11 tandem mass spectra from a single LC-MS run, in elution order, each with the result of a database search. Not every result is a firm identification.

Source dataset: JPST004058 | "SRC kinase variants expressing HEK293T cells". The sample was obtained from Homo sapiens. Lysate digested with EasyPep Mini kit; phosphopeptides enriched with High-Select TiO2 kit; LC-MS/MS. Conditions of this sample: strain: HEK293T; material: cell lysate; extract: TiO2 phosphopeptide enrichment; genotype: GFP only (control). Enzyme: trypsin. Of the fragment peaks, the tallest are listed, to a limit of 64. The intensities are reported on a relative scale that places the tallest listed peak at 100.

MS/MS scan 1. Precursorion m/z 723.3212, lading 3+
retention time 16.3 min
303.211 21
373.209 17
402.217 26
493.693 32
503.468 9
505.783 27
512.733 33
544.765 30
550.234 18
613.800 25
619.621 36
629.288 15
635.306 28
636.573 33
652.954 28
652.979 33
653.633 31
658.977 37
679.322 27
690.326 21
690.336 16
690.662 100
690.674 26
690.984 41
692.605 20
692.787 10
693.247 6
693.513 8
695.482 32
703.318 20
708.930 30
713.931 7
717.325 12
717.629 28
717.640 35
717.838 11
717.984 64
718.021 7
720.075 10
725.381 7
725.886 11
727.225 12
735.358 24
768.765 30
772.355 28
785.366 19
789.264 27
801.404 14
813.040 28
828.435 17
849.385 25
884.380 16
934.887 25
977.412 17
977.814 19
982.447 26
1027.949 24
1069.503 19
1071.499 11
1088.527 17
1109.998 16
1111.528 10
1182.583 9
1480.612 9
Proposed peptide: LTSAHQENTSLS(ph)EEEERK (0.90)
Precursor error: -0.6 ppm
Cleavages seen: 8 of 17
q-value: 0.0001
Precursor neutral mass: 2166.942 Da
Fragment assignments: 303.211: y2 | 690.336: y5 | 493.693: y7++ | 550.234: y8++ | 977.412: y16++ | 1027.949: y17++ | 373.209: b4 | 982.447: b9 | 1069.503: b10 | 1182.583: b11 | 1088.527: y9-H3PO4 | 544.765: y9-H3PO4++ | 692.787: y11-NH3++ | 849.385: y14-H3PO4++ | 884.380: b16-H3PO4++ | 690.662: precursor-H3PO4+++ | 717.325: precursor-H2O+++ | 717.640: precursor-NH3+++

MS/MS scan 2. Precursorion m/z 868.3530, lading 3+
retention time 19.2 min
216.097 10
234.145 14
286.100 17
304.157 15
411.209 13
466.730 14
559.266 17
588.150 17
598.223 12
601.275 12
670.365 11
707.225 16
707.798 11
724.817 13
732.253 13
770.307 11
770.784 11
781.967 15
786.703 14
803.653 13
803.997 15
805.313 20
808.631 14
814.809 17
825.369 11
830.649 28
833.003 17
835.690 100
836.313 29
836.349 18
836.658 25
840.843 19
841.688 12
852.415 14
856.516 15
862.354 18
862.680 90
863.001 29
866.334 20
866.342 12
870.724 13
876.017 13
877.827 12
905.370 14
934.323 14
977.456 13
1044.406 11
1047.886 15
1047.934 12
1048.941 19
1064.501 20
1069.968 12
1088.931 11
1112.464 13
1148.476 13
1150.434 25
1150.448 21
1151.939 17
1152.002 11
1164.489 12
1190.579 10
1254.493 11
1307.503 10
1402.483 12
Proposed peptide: RGS(ph)QSDEDSC(cam)SLHSQTLSEDER (0.45); RGSQSDEDSC(cam)S(ph)LHSQTLSEDER (0.15); RGSQSDEDS(ph)C(cam)SLHSQTLSEDER (0.15); RGSQS(ph)DEDSC(cam)SLHSQTLSEDER (0.10)
These differ only in where the modification sits.
Precursor neutral mass: 2602.037 Da
Fragment assignments for the leading candidate: 304.157: y2 | 977.456: y8 | 1064.501: y9 | 601.275: y10++ | 1047.934: y18++ | 1402.483: b12 | 877.827: b15++ | 1150.448: b20++ | 411.209: b4-H3PO4 | 835.690: precursor-H3PO4+++ | 862.354: precursor-H2O+++ | 862.680: precursor-NH3+++

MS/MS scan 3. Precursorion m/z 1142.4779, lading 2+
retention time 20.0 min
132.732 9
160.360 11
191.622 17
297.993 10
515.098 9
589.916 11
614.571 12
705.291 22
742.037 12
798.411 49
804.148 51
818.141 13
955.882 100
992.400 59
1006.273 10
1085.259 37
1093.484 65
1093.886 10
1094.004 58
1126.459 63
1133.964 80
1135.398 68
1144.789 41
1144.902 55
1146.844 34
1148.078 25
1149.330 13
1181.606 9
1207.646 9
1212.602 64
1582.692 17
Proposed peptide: MLENTDNSS(ph)PSTEHSQGLEK (0.45); MLENTDNS(ph)SPSTEHSQGLEK (0.05)
These differ only in where the modification sits.
Precursor neutral mass: 2282.941 Da
Fragment assignments for the leading candidate: 798.411: y7 | 1212.602: y11 | 955.882: y17++ | 1093.484: precursor-H3PO4++ | 1133.964: precursor-NH3++

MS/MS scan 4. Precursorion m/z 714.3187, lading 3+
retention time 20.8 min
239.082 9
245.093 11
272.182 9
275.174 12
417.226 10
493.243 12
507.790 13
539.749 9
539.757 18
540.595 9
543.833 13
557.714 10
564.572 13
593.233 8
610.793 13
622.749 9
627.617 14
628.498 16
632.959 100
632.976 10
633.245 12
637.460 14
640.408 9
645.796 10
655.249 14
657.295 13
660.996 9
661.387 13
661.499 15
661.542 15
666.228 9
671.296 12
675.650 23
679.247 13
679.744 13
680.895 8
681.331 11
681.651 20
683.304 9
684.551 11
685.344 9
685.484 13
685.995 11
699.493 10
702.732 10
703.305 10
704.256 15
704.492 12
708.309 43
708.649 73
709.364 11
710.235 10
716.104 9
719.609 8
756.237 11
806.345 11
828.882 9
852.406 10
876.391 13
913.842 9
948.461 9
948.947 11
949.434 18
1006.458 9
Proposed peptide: EDPGSGVRVS(ph)PKS(ph)PPTDQK (0.40); EDPGSGVRVSPKS(ph)PPT(ph)DQK (0.10); EDPGS(ph)GVRVSPKS(ph)PPTDQK (0.10)
These differ only in where the modification sits.
Precursor neutral mass: 2139.934 Da
Fragment assignments for the leading candidate: 275.174: y2 | 622.749: y10++ | 948.947: y17++ | 1006.458: y18++ | 876.391: b16++ | 681.651: precursor-H3PO4+++ | 708.309: precursor-H2O+++ | 708.649: precursor-NH3+++

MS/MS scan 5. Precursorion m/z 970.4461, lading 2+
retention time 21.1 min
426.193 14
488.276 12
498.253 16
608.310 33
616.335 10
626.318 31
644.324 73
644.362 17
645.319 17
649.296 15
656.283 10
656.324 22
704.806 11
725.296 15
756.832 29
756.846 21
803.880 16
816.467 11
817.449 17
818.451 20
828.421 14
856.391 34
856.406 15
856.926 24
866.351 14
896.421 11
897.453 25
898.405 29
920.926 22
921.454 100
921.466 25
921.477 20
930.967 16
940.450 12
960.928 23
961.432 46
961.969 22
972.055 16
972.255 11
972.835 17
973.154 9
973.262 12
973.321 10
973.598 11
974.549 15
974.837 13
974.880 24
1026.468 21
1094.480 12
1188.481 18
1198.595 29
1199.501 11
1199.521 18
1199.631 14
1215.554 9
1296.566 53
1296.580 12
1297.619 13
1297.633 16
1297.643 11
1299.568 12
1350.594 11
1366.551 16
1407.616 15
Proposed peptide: VETVSQPSESPKDT(ph)IDK (0.80); VETVSQPSES(ph)PKDTIDK (0.05)
These differ only in where the modification sits.
Precursor neutral mass: 1938.878 Da
Fragment assignments for the leading candidate: 896.421: y7 | 1199.521: y10 | 1296.566: y11 | 856.391: y15++ | 920.926: y16++ | 644.324: b6 | 828.421: b8 | 1094.480: y9-H2O | 1198.595: y11-H3PO4 | 1407.616: y12-NH3 | 498.253: b5-H2O | 626.318: b6-H2O | 1026.468: b10-H2O | 616.335: a6 | 921.466: precursor-H3PO4++ | 961.432: precursor-H2O++

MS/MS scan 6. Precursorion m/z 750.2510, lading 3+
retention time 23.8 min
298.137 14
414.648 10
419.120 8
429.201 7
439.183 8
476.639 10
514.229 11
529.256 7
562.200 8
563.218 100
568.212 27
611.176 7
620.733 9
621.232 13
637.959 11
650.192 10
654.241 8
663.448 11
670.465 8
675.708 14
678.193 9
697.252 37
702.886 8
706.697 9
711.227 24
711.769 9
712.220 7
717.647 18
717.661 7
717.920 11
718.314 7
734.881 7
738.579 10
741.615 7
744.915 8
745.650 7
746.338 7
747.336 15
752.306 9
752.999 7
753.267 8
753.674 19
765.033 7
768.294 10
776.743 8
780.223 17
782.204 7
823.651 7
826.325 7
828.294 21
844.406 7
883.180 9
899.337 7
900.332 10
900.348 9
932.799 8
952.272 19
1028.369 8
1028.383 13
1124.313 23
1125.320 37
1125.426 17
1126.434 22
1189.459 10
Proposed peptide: HSC(cam)S(ph)PMGDGDPEAMEES(ph)PR (0.80); HS(ph)C(cam)SPMGDGDPEAMEES(ph)PR (0.15)
These differ only in where the modification sits.
Precursor neutral mass: 2247.731 Da
Fragment assignments for the leading candidate: 568.212: y4 | 697.252: y5 | 828.294: y6 | 414.648: y6++ | 899.337: y7 | 1028.369: y8 | 1125.426: y9 | 563.218: y9++ | 620.733: y10++ | 932.799: y16++ | 780.223: b6 | 419.120: b7++ | 952.272: b8 | 476.639: b8++ | 1124.313: b10 | 675.708: b12++ | 711.227: b13++ | 776.743: b14++ | 514.229: y9-H3PO4++ | 562.200: b11-H3PO4++ | 298.137: internal-PEA | 621.232: y10++ isotope | 1126.434: y9 isotope

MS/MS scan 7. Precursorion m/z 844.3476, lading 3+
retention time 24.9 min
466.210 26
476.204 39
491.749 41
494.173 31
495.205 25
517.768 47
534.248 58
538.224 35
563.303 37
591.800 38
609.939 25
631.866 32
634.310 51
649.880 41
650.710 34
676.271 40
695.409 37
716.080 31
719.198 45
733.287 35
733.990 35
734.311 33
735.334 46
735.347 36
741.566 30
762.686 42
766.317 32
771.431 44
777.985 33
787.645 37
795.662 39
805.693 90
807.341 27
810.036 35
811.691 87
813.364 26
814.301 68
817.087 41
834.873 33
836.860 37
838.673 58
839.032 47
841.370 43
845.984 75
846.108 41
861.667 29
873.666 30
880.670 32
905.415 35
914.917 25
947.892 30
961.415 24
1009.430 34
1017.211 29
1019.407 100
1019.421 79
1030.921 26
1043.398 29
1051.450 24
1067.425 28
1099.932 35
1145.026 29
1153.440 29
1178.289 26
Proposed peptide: FSVC(cam)GSS(ph)QESDSLPNSAHDRDR (0.30); FSVC(cam)GS(ph)SQESDSLPNSAHDRDR (0.20); FS(ph)VC(cam)GSSQESDSLPNSAHDRDR (0.05)
These differ only in where the modification sits.
Precursor neutral mass: 2530.021 Da
Fragment assignments for the leading candidate: 534.248: y9++ | 634.310: y11++ | 735.334: y13++ | 1019.421: y18++ | 733.287: y19+++ | 766.317: y20+++ | 1043.398: b19++ | 476.204: b4-H2O | 811.691: precursor-H3PO4+++ | 838.673: precursor-NH3+++

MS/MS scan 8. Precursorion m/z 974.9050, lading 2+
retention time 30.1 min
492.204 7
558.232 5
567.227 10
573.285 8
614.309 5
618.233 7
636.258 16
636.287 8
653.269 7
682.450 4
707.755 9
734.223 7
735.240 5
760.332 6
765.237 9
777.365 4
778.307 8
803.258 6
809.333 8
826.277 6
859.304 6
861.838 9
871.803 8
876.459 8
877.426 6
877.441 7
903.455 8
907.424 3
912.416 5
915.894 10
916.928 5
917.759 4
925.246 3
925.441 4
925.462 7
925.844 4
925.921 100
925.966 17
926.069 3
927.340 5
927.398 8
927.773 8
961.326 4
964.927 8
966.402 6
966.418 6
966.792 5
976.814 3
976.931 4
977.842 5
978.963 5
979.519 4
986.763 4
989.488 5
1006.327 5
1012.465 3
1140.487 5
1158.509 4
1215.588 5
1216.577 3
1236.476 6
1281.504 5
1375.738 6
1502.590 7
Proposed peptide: RS(ph)VSGS(ph)PESDELQELR (0.35); RSVS(ph)GS(ph)PESDELQELR (0.20)
These differ only in where the modification sits.
Precursor neutral mass: 1947.795 Da
Fragment assignments for the leading candidate: 989.488: y8 | 1215.588: y10 | 567.227: b5 | 734.223: b6 | 492.204: b4-H2O | 636.258: b6-H3PO4 | 925.921: precursor-H3PO4++ | 966.402: precursor-NH3++

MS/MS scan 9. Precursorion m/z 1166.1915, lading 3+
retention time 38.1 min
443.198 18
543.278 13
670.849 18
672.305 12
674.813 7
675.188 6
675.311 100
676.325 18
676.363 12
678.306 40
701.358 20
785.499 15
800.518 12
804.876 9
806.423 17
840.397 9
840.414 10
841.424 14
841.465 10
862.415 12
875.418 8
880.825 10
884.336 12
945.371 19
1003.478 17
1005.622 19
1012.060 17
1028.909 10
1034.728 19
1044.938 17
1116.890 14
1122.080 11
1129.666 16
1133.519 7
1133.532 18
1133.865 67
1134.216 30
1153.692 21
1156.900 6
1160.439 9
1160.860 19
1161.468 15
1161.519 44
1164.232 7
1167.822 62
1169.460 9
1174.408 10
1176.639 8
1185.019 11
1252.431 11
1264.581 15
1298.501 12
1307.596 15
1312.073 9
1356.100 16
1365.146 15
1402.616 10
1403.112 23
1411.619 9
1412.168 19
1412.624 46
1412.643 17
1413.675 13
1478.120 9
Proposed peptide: KGEEVEPAPIVDSGTVSDQDS(ph)C(cam)LQSLPDC(cam)GVK (0.40); KGEEVEPAPIVDSGTVS(ph)DQDSC(cam)LQSLPDC(cam)GVK (0.10)
These differ only in where the modification sits.
Precursor neutral mass: 3495.553 Da
Fragment assignments for the leading candidate: 675.311: y6 | 875.418: y8 | 1003.478: y9 | 1044.938: y18++ | 543.278: b5 | 840.414: b8 | 1411.619: b26++ | 1356.100: y25-NH3++ | 1402.616: b26-H2O++ | 1403.112: b26-NH3++ | 1133.532: precursor-H3PO4+++ | 1133.865: precursor-H3PO4+++ isotope

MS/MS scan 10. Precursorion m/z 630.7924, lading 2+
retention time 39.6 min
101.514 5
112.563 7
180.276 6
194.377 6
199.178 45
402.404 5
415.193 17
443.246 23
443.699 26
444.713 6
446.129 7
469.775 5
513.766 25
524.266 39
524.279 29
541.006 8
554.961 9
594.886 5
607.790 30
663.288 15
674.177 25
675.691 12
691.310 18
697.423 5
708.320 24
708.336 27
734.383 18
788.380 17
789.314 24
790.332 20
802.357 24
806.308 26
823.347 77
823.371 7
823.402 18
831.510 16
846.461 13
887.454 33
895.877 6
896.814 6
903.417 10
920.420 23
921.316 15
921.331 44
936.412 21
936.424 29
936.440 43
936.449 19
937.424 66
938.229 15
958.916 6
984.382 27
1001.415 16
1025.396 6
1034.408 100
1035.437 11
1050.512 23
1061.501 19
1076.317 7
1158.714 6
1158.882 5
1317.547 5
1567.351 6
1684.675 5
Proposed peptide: LLLDDSFET(ph)K (0.80); LLLDDS(ph)FETK (0.05)
These differ only in where the modification sits.
Precursor neutral mass: 1259.570 Da
Fragment assignments for the leading candidate: 806.308: y6 | 921.331: y7 | 1034.408: y8 | 708.320: y6-H3PO4 | 823.347: y7-H3PO4 | 936.424: y8-H3PO4 | 199.178: a2

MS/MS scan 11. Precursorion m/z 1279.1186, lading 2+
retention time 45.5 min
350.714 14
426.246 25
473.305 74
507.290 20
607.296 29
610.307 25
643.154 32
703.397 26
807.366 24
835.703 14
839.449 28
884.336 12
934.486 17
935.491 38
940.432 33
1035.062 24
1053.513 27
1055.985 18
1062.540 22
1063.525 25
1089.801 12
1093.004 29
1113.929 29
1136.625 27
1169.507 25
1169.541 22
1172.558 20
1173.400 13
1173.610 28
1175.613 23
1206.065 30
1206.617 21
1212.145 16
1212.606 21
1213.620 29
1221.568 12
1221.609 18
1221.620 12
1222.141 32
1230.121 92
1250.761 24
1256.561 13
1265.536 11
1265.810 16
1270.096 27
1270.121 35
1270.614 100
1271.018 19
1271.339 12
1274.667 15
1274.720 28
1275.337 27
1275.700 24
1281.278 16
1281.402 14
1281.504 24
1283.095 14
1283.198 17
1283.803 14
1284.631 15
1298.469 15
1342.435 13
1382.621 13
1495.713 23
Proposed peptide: LTQTS(ph)STEQLNVLETETEVLNK (0.25); LTQTSS(ph)TEQLNVLETETEVLNK (0.25); LTQTSST(ph)EQLNVLETETEVLNK (0.15); LTQT(ph)SSTEQLNVLETETEVLNK (0.15)
These differ only in where the modification sits.
Precursor neutral mass: 2556.223 Da
Fragment assignments for the leading candidate: 473.305: y4 | 703.397: y6 | 1062.540: y9 | 1175.613: y10 | 1274.667: y11 | 1169.507: b10 | 1382.621: b12 | 1495.713: b13 | 1173.610: y21-H3PO4++ | 1265.536: b11-H2O | 1284.631: b12-H3PO4 | 1230.121: precursor-H3PO4++ | 1270.121: precursor-H2O++ | 1270.614: precursor-NH3++